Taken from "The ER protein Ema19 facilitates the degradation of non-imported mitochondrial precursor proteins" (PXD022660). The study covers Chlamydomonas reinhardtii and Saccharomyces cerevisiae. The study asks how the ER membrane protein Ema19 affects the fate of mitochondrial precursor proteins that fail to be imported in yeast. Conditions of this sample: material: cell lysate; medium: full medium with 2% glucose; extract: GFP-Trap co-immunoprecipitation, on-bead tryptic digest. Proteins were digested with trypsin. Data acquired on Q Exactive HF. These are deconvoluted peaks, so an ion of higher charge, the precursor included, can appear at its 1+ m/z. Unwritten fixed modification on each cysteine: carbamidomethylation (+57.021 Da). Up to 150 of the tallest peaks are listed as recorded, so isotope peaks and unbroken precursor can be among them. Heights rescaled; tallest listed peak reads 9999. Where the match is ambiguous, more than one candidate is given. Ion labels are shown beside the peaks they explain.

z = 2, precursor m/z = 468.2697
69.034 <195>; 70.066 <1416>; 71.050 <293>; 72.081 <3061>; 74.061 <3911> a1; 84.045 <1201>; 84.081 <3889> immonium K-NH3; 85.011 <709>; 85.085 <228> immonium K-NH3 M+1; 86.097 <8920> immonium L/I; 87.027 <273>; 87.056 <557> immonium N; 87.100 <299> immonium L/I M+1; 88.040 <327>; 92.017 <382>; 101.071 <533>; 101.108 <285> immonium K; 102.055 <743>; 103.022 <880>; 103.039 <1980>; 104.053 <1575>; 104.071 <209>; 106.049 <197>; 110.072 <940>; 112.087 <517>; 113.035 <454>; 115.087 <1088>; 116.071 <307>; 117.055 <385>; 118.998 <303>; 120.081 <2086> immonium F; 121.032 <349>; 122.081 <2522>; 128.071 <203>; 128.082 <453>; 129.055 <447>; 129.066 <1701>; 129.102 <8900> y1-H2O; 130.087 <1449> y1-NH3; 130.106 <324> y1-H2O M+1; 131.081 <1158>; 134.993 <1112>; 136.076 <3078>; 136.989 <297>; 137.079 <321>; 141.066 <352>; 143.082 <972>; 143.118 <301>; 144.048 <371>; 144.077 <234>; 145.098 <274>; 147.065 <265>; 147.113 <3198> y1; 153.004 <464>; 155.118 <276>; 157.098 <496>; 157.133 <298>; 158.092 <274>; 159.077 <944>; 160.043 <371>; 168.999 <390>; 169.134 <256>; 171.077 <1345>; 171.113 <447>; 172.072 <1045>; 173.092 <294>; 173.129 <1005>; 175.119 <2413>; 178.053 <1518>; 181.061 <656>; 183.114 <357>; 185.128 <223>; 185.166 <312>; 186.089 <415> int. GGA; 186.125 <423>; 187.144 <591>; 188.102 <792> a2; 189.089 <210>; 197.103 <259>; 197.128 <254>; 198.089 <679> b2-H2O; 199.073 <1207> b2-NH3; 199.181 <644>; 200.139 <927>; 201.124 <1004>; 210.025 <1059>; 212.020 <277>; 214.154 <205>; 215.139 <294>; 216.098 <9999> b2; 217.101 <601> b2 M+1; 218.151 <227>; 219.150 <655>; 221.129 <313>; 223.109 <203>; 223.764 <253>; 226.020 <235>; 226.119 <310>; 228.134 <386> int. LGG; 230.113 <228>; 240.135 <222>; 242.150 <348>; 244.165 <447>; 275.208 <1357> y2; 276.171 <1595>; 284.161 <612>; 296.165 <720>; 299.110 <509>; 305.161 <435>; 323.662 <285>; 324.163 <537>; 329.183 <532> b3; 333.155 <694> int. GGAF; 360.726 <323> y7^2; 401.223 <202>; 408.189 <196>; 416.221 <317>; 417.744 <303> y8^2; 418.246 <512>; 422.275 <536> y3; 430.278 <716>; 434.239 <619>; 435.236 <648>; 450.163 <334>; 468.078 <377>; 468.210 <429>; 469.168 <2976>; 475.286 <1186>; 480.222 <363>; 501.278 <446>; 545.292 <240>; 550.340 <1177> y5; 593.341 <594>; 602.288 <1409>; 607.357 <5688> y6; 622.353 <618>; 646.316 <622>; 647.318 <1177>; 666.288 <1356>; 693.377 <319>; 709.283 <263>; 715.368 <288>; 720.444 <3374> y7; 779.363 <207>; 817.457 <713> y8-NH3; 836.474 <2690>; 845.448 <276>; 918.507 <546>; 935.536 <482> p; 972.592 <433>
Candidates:
1. TNLGGAFKK (very strong, 99%)
Mods: none
Molecular formula: C42H70N12O12
Calculated mass: 934.5236 Da
Precursor mass error: +1.3 ppm
Taxon: Saccharomyces cerevisiae